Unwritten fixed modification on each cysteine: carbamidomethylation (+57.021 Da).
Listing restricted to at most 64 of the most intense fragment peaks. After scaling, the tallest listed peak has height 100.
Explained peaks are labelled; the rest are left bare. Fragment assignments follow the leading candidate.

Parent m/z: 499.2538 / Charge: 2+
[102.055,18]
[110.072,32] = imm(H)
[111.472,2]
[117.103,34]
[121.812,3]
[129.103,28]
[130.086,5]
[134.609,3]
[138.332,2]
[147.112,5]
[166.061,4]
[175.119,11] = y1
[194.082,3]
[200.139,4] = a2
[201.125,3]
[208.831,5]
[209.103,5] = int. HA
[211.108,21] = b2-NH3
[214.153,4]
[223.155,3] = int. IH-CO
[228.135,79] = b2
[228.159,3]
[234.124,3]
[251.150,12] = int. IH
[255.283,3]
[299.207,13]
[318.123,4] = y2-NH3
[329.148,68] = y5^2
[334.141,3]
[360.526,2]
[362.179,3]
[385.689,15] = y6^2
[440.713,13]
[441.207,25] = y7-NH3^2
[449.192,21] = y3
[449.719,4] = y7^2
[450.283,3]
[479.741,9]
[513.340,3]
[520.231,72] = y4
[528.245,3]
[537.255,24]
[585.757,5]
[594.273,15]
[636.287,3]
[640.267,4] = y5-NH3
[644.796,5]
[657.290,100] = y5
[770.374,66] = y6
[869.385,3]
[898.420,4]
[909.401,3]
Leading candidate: VQIHANCR
Certainty: very high, 99%
Could also be: -
PTMs: only the fixed ones; Formula: C40H68N16O12S; Calculated monoisotopic mass: 996.4923 Da; Intensity explained: 69%; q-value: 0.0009; Source protein: Cilia- and flagella-associated protein 20 (CFAP20, Q9Y6A4); Residues whose order the peaks leave open: N6-C7

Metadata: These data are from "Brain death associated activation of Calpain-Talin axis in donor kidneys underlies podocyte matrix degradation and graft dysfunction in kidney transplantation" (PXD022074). Species sampled: Homo sapiens. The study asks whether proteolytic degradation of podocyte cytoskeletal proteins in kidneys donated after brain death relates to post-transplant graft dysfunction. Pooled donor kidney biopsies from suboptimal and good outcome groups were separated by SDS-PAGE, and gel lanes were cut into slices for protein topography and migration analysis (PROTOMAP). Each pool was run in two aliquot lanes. Recorded for this sample: run type: fraction series; material: kidney cortex biopsy, pooled; fraction: gel slice 20. Digestion was done with trypsin. Instrument of acquisition: Q Exactive HF.